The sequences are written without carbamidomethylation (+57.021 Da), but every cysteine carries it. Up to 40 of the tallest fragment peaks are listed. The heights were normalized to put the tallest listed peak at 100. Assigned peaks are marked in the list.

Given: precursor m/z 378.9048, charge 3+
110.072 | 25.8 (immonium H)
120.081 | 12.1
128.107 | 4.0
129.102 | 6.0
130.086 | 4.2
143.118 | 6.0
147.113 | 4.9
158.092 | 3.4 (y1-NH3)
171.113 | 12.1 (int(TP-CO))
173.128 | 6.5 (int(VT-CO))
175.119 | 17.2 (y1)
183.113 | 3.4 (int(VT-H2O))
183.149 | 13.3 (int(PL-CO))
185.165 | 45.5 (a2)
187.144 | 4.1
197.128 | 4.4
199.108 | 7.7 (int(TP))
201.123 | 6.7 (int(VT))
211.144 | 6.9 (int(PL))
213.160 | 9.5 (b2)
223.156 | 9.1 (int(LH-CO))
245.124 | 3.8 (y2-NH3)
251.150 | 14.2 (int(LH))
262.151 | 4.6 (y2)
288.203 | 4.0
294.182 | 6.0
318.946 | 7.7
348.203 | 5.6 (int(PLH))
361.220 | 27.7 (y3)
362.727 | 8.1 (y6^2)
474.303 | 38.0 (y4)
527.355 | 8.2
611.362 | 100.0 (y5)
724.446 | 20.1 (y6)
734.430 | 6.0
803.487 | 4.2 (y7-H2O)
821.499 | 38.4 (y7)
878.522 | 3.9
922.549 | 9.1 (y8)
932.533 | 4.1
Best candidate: LVTPLHIVSR [almost certain, 99%]
PTMs: none
Formula: C52H91N15O13
Mass error: +0.4 ppm
Share of listed intensity explained: 84%
Cleavages seen: 8 of 9
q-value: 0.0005
Measured neutral mass: 1133.693 Da
Order not fixed by the main ion series: L1-V2

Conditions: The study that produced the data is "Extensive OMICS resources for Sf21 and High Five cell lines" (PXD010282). Organisms in this study: Spodoptera frugiperda and Trichoplusia ni. The sample: strain: Sf21; material: cells; extract: tryptic peptides, high pH reversed-phase prefractionated; method: MaxQuant Andromeda peak list, HCD FTMS. enzyme=trypsin. Fragment peaks have been charge-reduced to 1+ wherever their charge could be determined.